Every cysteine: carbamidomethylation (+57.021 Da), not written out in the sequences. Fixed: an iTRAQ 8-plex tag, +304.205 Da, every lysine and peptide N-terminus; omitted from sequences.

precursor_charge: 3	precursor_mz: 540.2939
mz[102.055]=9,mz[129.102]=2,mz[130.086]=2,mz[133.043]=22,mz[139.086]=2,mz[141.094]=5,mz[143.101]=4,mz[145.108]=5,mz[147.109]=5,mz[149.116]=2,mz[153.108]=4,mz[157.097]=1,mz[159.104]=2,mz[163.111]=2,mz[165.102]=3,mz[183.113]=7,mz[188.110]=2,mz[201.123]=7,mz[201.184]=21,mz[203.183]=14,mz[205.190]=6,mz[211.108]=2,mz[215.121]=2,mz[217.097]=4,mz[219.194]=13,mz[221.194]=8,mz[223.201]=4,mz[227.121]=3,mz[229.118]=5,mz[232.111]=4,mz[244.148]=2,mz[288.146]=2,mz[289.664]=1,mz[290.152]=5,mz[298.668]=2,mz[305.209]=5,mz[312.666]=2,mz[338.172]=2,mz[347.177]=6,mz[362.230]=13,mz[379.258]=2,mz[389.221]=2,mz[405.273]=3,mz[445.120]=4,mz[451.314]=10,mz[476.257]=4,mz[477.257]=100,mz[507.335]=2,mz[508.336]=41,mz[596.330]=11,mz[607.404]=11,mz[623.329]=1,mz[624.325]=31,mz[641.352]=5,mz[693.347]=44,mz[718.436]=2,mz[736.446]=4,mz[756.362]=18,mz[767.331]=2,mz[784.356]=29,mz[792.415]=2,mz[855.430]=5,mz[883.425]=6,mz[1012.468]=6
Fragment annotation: 102.055 [imm(E)], 129.102 [int. VG-CO], 133.043 [imm(C(cam))], 157.097 [int. VG], 201.123 [int. VE-CO], 211.108 [int. VE-H2O], 229.118 [int. VE], 305.209 [tag ion], 362.230 [b_1], 451.314 [y_1], 477.257 [b_2], 508.336 [y_2], 596.330 [a_3], 607.404 [y_3], 624.325 [b_3], 718.436 [y_4-H2O], 736.446 [y_4], 756.362 [a_4], 784.356 [b_4], 855.430 [a_5], 883.425 [b_5], 1012.468 [b_6]
Candidate: GDFCVEVGK
Certainty: 99%
Other contenders: n/a
Chemical formula: C57[13C]14H115N17[15N]2O21S; Mass error: -2.9 ppm; Intensity explained: 61%; Cleavages seen: 8 of 8; Source protein: Nucleoside diphosphate kinase (Nme3, A6HCY6); Position in protein: 123-131; Order taken from the database: none

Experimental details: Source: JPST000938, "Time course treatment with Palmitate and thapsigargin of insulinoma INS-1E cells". The specimen is from Rattus rattus. Sample details: material: INS-1E insulinoma cells; strain: INS-1E. Digestion: trypsin. These are HCD spectra acquired on LTQ Orbitrap Velos.